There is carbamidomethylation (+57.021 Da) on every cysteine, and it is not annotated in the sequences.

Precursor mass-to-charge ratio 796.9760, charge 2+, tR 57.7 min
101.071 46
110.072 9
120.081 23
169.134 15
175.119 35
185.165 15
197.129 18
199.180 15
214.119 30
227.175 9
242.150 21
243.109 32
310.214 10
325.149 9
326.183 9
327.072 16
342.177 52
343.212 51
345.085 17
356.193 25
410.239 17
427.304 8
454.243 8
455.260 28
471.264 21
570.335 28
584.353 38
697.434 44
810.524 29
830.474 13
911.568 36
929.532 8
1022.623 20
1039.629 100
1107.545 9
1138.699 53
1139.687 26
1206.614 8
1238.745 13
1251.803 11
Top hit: VNQLVQTLILQPAR
Conf.: confident
Precursor error: -2.2 ppm
Intensity explained: 73%
Bond coverage: 11 of 13
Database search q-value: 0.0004
Residues the ladder does not order: V1-N2, P12-A13
Peak annotations:
101.071 46 Imm-Q
110.072 9 none
120.081 23 none
169.134 15 none
175.119 35 y1
185.165 15 none
197.129 18 none
199.180 15 internal-LI-CO
214.119 30 b2
227.175 9 internal-LI
242.150 21 internal-QL
243.109 32 internal-NQ
310.214 10 none
325.149 9 b3-NH3
326.183 9 y3-NH3
327.072 16 none
342.177 52 b3
343.212 51 y3
345.085 17 none
356.193 25 internal-NQL
410.239 17 internal-LQPA
427.304 8 none
454.243 8 y4-NH3
455.260 28 b4
471.264 21 y4
570.335 28 none
584.353 38 y5
697.434 44 y6
810.524 29 y7
830.474 13 none
911.568 36 y8
929.532 8 none
1022.623 20 none
1039.629 100 y9
1107.545 9 none
1138.699 53 y10
1139.687 26 none
1206.614 8 none
1238.745 13 none
1251.803 11 none

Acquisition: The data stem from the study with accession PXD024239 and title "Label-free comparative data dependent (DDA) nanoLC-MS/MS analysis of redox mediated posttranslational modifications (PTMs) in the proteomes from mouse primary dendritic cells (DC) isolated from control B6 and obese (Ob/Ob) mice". Source species: Mus musculus. The study asks whether obesity and type 2 diabetes-like metabolic conditions increase glycation, glycoxidation and carbonylation of proteins in antigen presenting cells. Dendritic cells were isolated from leptin-deficient Ob/Ob mice and age-matched C57BL/6 controls in biological triplicates, and label-free bottom-up proteomics mapped redox-mediated post-translational modifications. The proteins had been digested by trypsin. Data acquired on Q Exactive HF.